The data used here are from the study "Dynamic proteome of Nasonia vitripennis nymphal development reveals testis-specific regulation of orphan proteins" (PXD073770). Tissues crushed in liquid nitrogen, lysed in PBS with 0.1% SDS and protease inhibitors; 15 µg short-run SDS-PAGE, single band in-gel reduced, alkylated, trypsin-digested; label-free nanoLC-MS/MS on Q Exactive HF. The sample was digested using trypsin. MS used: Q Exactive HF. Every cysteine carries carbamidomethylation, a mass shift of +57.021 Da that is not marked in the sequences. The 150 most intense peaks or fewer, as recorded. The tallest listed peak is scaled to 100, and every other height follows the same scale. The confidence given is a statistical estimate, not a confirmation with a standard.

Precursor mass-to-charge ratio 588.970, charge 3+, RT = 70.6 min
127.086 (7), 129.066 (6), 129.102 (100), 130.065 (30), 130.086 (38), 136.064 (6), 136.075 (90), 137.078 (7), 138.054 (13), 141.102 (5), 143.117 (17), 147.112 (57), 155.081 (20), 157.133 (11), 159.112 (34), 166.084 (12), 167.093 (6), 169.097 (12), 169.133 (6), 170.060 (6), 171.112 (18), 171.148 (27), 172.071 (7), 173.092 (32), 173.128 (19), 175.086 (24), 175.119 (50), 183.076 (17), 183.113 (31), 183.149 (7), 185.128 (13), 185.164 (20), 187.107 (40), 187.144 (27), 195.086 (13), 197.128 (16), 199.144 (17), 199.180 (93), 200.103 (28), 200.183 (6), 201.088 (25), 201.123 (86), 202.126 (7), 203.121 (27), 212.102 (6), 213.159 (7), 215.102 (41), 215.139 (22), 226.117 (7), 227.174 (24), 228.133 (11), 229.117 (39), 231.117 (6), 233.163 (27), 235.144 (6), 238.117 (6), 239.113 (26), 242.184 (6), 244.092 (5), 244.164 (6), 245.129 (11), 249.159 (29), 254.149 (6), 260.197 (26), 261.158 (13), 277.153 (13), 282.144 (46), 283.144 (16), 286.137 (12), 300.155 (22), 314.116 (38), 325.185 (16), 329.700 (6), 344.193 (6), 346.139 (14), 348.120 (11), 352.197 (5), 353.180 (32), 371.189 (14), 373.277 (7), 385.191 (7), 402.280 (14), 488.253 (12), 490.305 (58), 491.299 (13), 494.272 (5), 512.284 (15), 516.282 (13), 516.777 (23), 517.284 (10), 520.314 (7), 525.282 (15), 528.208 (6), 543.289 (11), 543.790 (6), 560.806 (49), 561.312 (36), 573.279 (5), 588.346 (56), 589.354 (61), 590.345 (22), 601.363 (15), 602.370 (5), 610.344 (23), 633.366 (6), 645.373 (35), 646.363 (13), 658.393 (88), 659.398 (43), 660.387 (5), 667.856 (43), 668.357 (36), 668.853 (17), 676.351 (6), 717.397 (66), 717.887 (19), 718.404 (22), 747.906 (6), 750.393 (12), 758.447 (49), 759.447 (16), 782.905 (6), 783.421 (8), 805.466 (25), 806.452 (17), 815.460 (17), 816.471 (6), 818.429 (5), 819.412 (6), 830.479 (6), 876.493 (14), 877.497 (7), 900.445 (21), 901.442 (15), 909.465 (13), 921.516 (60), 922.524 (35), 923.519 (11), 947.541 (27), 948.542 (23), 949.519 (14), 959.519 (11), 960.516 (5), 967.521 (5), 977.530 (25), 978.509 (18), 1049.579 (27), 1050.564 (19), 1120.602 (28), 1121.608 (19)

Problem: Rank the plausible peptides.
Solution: EAMVDVAQYINEVKR
Match probability: 99%
Competing matches: none in contention

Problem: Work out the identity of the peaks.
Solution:
136.075 immonium Y
717.397 y12++
921.516 y7
175.119 y1
560.806 y9++
758.447 y6
667.856 y11++
314.116 b3-H2O
561.312 y9++ M+1
668.357 y11++ M+1
645.373 y5
922.524 y7 M+1
173.092 a2
1120.602 y9
1049.579 y8
201.088 b2
610.344 y10++
516.777 y8-NH3++
1121.608 y9 M+1
668.853 y11++ M+2
183.076 b2-H2O
759.447 y6 M+1
525.282 y8++
402.280 y3
516.282 y8-H2O++
286.137 internal-DVA
923.519 y7 M+2
137.078 immonium Y M+1
528.208 b5-H2O
782.905 y13++
818.429 y14++
Probably mixed in: EVAAFPAPFVK, charge 2, m/z 588.33; its peaks: y1 147.112, b2 229.117, b3 300.155, y4 490.305, y6 658.393, y8 876.493